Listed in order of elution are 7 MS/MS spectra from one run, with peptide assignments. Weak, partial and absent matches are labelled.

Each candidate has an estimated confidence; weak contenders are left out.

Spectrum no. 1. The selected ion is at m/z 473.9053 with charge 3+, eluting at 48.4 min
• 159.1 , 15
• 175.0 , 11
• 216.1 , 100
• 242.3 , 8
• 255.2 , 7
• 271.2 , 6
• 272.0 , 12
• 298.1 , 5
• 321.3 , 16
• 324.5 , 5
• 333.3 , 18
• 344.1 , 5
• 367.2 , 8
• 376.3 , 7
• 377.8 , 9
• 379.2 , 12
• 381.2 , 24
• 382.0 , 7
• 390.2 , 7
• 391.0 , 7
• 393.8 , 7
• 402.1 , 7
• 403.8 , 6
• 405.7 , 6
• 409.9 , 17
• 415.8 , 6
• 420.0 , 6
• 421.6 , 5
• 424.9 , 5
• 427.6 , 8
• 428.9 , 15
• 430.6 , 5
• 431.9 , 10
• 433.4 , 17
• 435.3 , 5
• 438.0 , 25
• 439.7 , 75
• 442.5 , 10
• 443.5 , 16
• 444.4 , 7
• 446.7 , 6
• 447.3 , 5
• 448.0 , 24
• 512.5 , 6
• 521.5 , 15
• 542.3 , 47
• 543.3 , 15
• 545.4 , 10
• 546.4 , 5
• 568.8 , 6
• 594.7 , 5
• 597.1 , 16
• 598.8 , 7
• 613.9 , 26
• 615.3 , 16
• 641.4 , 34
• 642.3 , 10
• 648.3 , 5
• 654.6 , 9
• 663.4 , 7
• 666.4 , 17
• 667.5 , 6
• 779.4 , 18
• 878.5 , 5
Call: HN[Deamidated]PTNTIVYFGR
P(correct): 50%
Other possibilities: HNPTN[Deamidated]TIVYFGR (prob. 45%)
Fragment assignments (first sequence): y1+ at 175.0 | y5++ at 321.3 | y6++ at 377.8 | y3+ at 379.2 | b7-H2O++ at 381.2 | b7++ at 390.2 | b8++ at 439.7 | b9++ at 521.5 | y4+ at 542.3 | y4+ isotope at 543.3 | y5+ at 641.4 | y5+ isotope at 642.3 | b6-H2O+ at 648.3 | b6+ at 666.4 | b6+ isotope at 667.5 | b7+ at 779.4 | b8+ at 878.5

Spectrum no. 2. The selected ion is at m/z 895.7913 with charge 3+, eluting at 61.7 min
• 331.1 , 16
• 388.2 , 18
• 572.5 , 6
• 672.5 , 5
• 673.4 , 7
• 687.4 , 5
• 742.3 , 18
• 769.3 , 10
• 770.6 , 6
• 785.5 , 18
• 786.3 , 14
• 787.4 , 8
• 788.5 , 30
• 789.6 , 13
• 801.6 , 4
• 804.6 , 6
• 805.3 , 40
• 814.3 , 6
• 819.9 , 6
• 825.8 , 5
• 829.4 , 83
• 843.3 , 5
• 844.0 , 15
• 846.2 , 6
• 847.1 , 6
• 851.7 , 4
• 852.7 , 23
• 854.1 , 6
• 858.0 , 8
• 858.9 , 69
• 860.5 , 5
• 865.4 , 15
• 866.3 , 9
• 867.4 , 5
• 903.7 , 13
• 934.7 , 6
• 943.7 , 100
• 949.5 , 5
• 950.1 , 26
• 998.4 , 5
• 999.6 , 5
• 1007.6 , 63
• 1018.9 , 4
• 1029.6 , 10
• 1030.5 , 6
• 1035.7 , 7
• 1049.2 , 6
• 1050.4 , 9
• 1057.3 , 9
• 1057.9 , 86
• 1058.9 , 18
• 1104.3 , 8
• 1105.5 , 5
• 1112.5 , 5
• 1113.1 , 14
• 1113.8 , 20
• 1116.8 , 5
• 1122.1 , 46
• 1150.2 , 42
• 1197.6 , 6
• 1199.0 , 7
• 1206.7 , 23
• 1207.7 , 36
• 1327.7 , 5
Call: IC[Carbamidomethyl]GLQTKVESPQGLRDDTALN[Deamidated]NVR
P(correct): 85%
Other possibilities: IC[Carbamidomethyl]GLQTKVESPQGLRDDTALNN[Deamidated]VR (prob. 10%)
Mass error: -1.2 ppm
Intensity explained: 33%
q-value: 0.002
Organism: Gallus gallus
Residues the ladder does not order: I1-G3, L4-Q5, V8-E9, P11-D16, L20-N21, N22-R24
Fragment assignments (first sequence): b3+ at 331.1 | y3+ at 388.2 | b5+ at 572.5 | b6+ at 673.4 | y6+ at 687.4 | y14++ at 785.5 | y7+ at 788.5 | y7+ isotope at 789.6 | b7+ at 801.6 | y15-H2O++ at 819.9 | y15++ at 829.4 | y8+ at 903.7 | b17++ at 949.5 | b9+ at 1029.6 | b9+ isotope at 1030.5 | b19++ at 1035.7 | y19++ at 1057.9 | b22++ or y22++ at 1206.7 | y12-NH3+ at 1327.7

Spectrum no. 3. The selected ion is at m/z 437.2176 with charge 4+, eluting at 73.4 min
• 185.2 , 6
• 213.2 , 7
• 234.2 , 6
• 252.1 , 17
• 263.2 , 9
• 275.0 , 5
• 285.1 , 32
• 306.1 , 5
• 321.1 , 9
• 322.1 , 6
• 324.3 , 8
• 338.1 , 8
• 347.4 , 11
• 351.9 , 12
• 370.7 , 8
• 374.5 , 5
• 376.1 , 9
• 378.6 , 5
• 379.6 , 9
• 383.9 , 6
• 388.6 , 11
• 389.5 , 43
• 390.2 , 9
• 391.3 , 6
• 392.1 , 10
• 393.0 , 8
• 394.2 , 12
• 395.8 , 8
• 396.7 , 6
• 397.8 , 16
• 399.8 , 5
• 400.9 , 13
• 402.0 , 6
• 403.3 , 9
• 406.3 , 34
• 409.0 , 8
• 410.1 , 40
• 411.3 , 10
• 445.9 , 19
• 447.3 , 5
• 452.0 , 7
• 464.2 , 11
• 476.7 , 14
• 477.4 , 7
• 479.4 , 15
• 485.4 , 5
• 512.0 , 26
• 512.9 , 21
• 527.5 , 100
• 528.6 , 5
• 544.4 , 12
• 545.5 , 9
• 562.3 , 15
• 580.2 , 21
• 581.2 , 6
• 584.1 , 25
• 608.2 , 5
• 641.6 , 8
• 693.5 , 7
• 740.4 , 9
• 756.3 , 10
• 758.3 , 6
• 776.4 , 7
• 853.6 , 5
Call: EYTSVITVPN[Deamidated]GGHWGK
P(correct): 80%
Other possibilities: none of these (prob. 20%)
Fragment assignments: b2-H2O+ at 275.0 | y8+++ at 285.1 | y6++ at 321.1 | y10+++ at 351.9 | b3-H2O+ at 376.1 | y11+++ at 389.5 | y3+ at 390.2 | b3+ at 394.2 | b8++ at 447.3 | y9++ at 476.7 | y10++ or y4+ at 527.5 | b10-H2O++ at 544.4 | b5-H2O+ at 562.3 | b5+ at 580.2 | b5+ isotope at 581.2 | y11++ or y5+ at 584.1 | b6+ at 693.5 | y7+ at 756.3 | b7-H2O+ at 776.4 | y8+ at 853.6

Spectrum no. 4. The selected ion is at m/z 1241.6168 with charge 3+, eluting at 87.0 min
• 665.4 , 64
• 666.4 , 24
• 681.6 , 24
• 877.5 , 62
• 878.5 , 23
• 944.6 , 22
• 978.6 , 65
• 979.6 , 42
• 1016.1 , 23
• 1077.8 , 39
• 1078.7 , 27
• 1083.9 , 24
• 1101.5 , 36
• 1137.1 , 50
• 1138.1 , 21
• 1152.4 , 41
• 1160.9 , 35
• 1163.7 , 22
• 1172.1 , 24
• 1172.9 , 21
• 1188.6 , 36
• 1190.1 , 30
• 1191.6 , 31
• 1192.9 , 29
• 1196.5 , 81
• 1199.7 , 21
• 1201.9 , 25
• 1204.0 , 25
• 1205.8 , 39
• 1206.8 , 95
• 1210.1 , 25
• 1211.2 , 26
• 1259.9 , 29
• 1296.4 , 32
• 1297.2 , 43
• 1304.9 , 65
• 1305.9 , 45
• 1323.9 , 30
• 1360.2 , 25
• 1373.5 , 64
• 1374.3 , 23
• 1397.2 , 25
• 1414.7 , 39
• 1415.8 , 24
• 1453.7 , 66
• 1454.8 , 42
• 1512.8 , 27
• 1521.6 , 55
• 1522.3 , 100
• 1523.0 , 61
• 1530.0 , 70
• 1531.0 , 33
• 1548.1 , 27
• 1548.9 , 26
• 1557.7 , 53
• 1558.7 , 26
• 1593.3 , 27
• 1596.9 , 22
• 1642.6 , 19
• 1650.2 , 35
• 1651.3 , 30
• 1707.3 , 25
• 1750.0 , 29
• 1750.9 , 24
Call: HSSLNAAHNTVTFAAGLH[Carbamidomethyl]EC[Carbamidomethyl]GSVVQVTPDTLIYR
P(correct): 45%
Other possibilities: HSSLNAAHNTVTFAAGLHE[Carbamidomethyl]C[Carbamidomethyl]GSVVQVTPDTLIYR (prob. 25%); none of these (prob. 30%)
Fragment assignments (first sequence): y5+ at 665.4 | y5+ isotope at 666.4 | b7+ at 681.6 | y7+ at 877.5 | y7+ isotope at 878.5 | y8+ at 978.6 | y8+ isotope at 979.6 | y17++ at 1016.1 | y9+ at 1077.8 | y9+ isotope at 1078.7 | y19++ at 1101.5 | b22++ at 1160.9 | y21++ at 1172.1 | y10+ at 1205.8 | b23++ at 1210.1 | b24++ at 1259.9 | y23++ at 1296.4 | y11+ at 1304.9 | y11+ isotope at 1305.9 | b25++ at 1323.9 | b26++ at 1373.5 | y26++ at 1453.7 | y27-H2O++ at 1512.8 | b15+ at 1523.0 | b29++ at 1530.0 | y14+ at 1548.1 | y28++ at 1557.7 | y29++ at 1593.3 | y30++ at 1650.2 | y32++ at 1750.0

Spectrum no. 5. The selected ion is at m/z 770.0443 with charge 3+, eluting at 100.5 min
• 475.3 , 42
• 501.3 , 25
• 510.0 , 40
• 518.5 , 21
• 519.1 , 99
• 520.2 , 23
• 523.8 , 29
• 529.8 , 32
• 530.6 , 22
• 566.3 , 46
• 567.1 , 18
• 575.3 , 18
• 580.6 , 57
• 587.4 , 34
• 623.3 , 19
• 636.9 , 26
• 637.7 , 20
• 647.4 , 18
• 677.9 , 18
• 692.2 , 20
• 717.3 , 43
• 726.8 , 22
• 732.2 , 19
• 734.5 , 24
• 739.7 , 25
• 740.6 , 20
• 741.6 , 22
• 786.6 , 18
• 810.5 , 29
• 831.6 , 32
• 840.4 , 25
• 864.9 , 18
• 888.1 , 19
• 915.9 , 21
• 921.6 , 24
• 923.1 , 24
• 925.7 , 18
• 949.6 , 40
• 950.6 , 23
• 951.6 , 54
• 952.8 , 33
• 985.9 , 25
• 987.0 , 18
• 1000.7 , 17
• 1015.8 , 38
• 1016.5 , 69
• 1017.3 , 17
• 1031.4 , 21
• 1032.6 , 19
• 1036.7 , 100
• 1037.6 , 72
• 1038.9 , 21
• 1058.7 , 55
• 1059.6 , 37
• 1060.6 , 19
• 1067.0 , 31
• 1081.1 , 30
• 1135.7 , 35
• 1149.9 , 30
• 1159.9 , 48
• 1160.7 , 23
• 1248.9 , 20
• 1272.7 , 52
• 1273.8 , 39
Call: LYAEERYPILPEYLQC[Carbamidomethyl]VK + an aluminium ion in place of three protons (+23.958 Da) (site open)
P(correct): 90%
Other possibilities: none
Fragment assignments: b7++ at 475.3 | b4+ at 501.3 | y8++ at 519.1 | b8++ at 523.8 | y9++ at 575.3 | b9++ at 580.6 | b10++ at 636.9 | y5+ at 647.4 | b6+ at 786.6 | y6+ at 810.5 | b13++ at 831.6 | y13++ at 840.4 | b14++ at 888.1 | y7-H2O+ or a7+ at 921.6 | b7+ at 949.6 | b7+ isotope at 950.6 | y16++ at 1016.5 | y8+ at 1036.7 | y8+ isotope at 1037.6 | b10+ at 1272.7 | b10+ isotope at 1273.8

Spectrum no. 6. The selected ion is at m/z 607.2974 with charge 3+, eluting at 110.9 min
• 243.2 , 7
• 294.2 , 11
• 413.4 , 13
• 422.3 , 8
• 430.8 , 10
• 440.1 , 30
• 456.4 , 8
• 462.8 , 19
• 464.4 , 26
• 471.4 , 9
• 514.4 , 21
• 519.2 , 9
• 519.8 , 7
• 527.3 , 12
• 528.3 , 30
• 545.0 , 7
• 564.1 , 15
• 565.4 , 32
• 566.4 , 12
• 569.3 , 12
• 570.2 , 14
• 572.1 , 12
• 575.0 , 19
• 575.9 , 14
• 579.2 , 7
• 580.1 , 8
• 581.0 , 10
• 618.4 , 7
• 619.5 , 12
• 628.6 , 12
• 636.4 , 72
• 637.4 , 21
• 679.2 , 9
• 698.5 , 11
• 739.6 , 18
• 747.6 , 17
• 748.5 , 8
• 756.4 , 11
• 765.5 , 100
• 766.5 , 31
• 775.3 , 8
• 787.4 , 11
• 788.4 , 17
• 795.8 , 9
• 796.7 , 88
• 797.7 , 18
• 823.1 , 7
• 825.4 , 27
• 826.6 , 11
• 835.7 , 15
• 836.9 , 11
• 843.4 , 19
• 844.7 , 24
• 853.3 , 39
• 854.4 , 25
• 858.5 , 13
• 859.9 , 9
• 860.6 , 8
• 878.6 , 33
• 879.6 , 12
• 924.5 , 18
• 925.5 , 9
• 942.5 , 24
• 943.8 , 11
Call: LNNNEFSVLEATGIFK and an aluminium ion in place of three protons (+23.958 Da), position not fixed by the fragments
P(correct): 90%
Other possibilities: none
Organism: Gallus gallus
Fragment assignments: y2+ at 294.2 | b7++ at 422.3 | y8++ at 440.1 | b4+ at 456.4 | b8-H2O++ at 462.8 | y4+ at 464.4 | b9++ at 528.3 | y5+ at 565.4 | y5+ isotope at 566.4 | y6-H2O+ at 618.4 | b11++ at 628.6 | y6+ at 636.4 | y6+ isotope at 637.4 | b6+ at 756.4 | y7+ at 765.5 | y7+ isotope at 766.5 | y14++ at 796.7 | b7+ at 843.4 | y8-H2O+ at 860.6 | y8+ at 878.6 | y8+ isotope at 879.6 | b8-H2O+ at 924.5 | b8-H2O+ isotope at 925.5 | b8+ at 942.5

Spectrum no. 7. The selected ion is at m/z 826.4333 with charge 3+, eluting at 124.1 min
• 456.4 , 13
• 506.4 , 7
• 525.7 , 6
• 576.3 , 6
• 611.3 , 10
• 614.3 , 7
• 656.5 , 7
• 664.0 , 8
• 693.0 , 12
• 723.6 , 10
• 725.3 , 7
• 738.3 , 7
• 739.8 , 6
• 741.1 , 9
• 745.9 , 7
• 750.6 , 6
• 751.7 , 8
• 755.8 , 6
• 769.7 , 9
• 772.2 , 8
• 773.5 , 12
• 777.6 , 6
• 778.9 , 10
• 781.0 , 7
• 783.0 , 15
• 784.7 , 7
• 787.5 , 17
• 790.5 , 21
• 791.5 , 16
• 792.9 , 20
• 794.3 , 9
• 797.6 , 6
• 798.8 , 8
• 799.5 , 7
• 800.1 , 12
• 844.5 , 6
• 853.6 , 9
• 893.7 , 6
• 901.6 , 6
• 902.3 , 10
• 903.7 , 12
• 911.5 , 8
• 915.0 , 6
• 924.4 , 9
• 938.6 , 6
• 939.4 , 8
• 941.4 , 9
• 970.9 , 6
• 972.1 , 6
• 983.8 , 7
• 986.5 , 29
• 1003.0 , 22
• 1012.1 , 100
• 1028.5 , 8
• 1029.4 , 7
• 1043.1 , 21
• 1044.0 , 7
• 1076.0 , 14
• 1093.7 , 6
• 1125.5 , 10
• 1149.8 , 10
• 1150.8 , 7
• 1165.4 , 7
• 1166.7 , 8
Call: DVLQPSSVDSQTAM[Oxidation]VLVNAIVFK
P(correct): 45%
Other possibilities: NVLQ[Deamidated]PSSVDSQTAM[Oxidation]VLVNAIVFK (prob. 20%); N[Deamidated]VLQPSSVDSQTAM[Oxidation]VLVNAIVFK (prob. 10%); none of these (prob. 25%)
Fragment assignments (first sequence): b4+ at 456.4 | y4+ at 506.4 | y11++ at 611.3 | y7-NH3+ at 773.5 | y7+ at 790.5 | y8+ at 903.7 | b9+ at 941.4 | b19++ at 986.5 | b10+ at 1028.5 | b20++ at 1043.1 | y20++ at 1076.0 | y10+ at 1149.8 | y10+ isotope at 1150.8

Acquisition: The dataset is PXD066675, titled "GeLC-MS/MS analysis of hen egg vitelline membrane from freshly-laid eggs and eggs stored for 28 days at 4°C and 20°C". The sample material stems from Gallus gallus. Recorded for this sample: strain: Lohmann Tradition laying hens; material: egg vitelline membrane; time: 28 days storage; treatment: storage at 20 °C. Proteins were cut into peptides with trypsin. Acquired on LTQ Orbitrap Velos. Low-resolution MS/MS; allow 0.5 m/z on fragment masses.